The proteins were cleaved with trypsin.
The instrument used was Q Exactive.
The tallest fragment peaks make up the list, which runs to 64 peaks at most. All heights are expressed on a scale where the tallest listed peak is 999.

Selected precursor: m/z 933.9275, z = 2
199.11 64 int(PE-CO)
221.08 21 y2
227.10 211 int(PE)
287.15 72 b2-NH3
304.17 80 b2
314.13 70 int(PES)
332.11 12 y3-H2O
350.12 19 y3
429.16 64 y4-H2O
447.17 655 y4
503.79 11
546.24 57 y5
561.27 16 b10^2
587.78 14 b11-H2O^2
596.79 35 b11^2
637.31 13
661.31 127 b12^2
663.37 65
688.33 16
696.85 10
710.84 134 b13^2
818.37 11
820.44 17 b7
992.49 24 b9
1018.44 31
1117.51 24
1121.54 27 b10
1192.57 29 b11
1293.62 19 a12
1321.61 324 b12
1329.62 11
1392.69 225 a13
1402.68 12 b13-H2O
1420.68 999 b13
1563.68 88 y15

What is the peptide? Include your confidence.
  FRPPPPQGDEAEVPESD [0.99]

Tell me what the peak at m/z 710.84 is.
m/z 710.84 represents b13^2, namely the first 13 residues (FRPPPPQGDEAEV), charge 2+.